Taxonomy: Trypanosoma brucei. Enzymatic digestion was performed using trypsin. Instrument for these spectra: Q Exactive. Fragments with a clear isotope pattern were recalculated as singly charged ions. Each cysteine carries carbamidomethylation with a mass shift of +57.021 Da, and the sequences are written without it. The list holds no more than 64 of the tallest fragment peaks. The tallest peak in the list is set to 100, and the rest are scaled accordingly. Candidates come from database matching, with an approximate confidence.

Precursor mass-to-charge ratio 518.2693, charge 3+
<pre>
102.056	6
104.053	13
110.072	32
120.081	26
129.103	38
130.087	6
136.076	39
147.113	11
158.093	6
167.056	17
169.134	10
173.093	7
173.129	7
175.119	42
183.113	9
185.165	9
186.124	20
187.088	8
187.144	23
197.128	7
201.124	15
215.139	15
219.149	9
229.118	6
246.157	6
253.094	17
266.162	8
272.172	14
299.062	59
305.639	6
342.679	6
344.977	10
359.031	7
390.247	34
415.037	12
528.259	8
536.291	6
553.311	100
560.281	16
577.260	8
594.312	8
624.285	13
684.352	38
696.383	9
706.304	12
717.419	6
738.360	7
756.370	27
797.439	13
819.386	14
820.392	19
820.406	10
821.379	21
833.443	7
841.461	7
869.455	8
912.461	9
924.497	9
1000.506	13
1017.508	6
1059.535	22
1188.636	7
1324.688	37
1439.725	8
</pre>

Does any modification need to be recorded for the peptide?
The answer is no.

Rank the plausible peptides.
IDHKFDLMYSKR
Chance of being right: 0.99

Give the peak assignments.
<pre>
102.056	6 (?)
104.053	13 (imm M)
110.072	32 (imm H)
120.081	26 (imm F)
129.103	38 (?)
130.087	6 (?)
136.076	39 (imm Y)
147.113	11 (?)
158.093	6 (y1-17)
167.056	17 (?)
169.134	10 (?)
173.093	7 (?)
173.129	7 (?)
175.119	42 (y1)
183.113	9 (?)
185.165	9 (?)
186.124	20 (?)
187.088	8 (?)
187.144	23 (?)
197.128	7 (?)
201.124	15 (a2)
215.139	15 (?)
219.149	9 (?)
229.118	6 (b2)
246.157	6 (?)
253.094	17 (int. DH)
266.162	8 (int. HK)
272.172	14 (?)
299.062	59 (?)
305.639	6 (?)
342.679	6 (y5^2+)
344.977	10 (?)
359.031	7 (?)
390.247	34 (y3)
415.037	12 (?)
528.259	8 (int. DHKF)
536.291	6 (y4-17)
553.311	100 (y4)
560.281	16 (?)
577.260	8 (?)
594.312	8 (y9^2+)
624.285	13 (?)
684.352	38 (y5)
696.383	9 (?)
706.304	12 (?)
717.419	6 (?)
738.360	7 (b6-18)
756.370	27 (b6)
797.439	13 (y6)
819.386	14 (?)
820.392	19 (?)
820.406	10 (?)
821.379	21 (?)
833.443	7 (?)
841.461	7 (a7)
869.455	8 (b7)
912.461	9 (y7)
924.497	9 (?)
1000.506	13 (b8)
1017.508	6 (?)
1059.535	22 (y8)
1188.636	7 (?)
1324.688	37 (y10)
1439.725	8 (y11)
</pre>